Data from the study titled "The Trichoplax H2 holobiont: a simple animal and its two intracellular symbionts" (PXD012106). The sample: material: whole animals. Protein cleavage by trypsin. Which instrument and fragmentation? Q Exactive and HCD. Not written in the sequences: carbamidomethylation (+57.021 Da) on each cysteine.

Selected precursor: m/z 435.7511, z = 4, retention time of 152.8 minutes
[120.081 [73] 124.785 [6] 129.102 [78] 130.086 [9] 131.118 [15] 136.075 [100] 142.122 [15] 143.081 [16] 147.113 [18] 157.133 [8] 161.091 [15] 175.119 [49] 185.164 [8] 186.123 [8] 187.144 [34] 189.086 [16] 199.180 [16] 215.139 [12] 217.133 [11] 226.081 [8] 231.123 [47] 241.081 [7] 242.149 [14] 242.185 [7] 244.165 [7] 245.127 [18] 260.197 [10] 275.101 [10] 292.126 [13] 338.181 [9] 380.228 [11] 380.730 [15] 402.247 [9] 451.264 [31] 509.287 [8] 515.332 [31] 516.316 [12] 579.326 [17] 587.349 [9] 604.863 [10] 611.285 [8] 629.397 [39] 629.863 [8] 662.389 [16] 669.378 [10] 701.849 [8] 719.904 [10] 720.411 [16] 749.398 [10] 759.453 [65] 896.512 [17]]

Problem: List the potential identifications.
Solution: ITSTEALKHPFILNR (99%)

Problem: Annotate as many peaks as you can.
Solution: y1 175.119, y3 402.247, y4 515.332, y5 662.389, y6 759.453, y6 2+ 380.228, y7 896.512, y10 2+ 604.863, y11 2+ 669.378, y12 2+ 719.904, y13 3+ 509.287, b2 215.139, a2 187.144, Imm-F 120.081, y12 2+ isotope 720.411

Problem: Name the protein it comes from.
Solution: calcium/calmodulin-dependent protein kinase (TRIADDRAFT_50756, B3S632, Trichoplax adhaerens), residues 264 to 278.

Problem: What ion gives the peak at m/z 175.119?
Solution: The peak at m/z 175.119 is y1: the last residue (R), charge 1+.

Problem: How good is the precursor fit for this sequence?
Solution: Theory gives m/z 435.7505; the error is then +1.3 ppm.